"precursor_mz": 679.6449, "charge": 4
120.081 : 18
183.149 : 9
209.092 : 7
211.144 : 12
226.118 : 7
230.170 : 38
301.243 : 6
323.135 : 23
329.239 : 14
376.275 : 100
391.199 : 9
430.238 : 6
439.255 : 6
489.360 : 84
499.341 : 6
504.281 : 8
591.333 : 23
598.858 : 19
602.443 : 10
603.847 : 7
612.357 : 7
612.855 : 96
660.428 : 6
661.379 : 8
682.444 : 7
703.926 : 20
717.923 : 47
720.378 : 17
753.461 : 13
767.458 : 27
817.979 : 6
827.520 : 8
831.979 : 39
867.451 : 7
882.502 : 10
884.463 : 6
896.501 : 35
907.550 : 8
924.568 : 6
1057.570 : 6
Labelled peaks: {"y1": 376.28, "y2": 489.36, "y3": 602.44, "y5": 827.52, "y6": 924.57, "b1": 329.24, "b3": 591.33, "b4": 720.38, "b5": 867.45, "b6++": 612.86, "b7++": 661.38, "b8++": 717.92, "b9++": 767.46, "b10++": 831.98, "b11++": 896.50, "b14++": 1057.57, "y6-NH3": 907.55, "b6-H2O++": 603.85, "a1": 301.24, "internal PL-CO": 183.15, "internal PL": 211.14, "internal PQ": 226.12, "internal PQN(-17.03)": 323.14, "internal PLVE": 439.26, "immonium F": 120.08, "whole tag": 230.17}
ID: (+229.16)-VFDEFK(+229.16)PLVEEPQN(-17.03)LIK(+229.16)
Probability correct: 0.55
Other contenders: (+229.16)-VFDEFK(+229.16)PLVEEPQ(-17.03)NLIK(+229.16) (0.20)

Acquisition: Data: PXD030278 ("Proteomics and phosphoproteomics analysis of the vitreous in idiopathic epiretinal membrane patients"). The sample is from Homo sapiens. Sample details: material: vitreous humor. Digestion was done with trypsin. Setup: Orbitrap Exploris 480, HCD.